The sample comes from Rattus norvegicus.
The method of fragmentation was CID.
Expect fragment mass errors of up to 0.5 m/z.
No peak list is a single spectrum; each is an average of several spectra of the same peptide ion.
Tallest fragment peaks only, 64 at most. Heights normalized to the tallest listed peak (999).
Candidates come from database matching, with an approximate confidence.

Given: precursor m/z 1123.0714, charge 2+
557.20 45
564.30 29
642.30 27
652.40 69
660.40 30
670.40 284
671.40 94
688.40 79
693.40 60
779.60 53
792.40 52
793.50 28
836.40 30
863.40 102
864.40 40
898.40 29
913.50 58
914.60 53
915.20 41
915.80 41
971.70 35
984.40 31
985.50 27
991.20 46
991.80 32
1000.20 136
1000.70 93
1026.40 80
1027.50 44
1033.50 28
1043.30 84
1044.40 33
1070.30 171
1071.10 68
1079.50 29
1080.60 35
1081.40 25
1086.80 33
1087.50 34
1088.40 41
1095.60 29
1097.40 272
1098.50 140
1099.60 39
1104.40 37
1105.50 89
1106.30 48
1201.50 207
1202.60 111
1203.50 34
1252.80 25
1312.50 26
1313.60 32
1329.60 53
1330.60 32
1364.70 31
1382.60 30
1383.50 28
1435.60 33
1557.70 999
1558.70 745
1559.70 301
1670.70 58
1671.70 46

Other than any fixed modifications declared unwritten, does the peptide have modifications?
No, nothing to report.

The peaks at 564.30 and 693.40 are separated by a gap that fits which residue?
They sit 129.10 apart, and that matches glutamate (E) (residue mass 129.04).

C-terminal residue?
It is arginine (R).

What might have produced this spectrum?
FVGLGTLPMQAPGLAVEEMER
ID confidence: firm, 99%

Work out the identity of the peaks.
y(4) at 564.30; y(5) at 693.40; y(6) at 792.40; y(7) at 863.40; y(9) at 1033.50; y(11) at 1201.50; y(12) at 1329.60; y(14) at 1557.70; y(15) at 1670.70; y(19)²⁺ at 1000.20; b(7) at 688.40; b(14) at 1382.60; y(12)-NH3 at 1312.50; b(7)-H2O at 670.40; b(9)-H2O at 898.40; b(10)-H2O at 1026.40; b(11)-H2O at 1097.40; b(14)-H2O at 1364.70; a(7) at 660.40; b(7)-H2O M+1 at 671.40; y(6) M+1 at 793.50; y(7) M+1 at 864.40; y(11) M+1 at 1202.60; y(12) M+1 at 1330.60; b(14) M+1 at 1383.50; y(14) M+1 at 1558.70; y(15) M+1 at 1671.70

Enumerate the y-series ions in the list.
y4, y5, y6, y7, y9, y11, y12, y14, y15 and y19.

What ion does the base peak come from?
That's y(14) at m/z 1557.70, in other words the last 14 residues (PMQAPGLAVEEMER), charge 1+.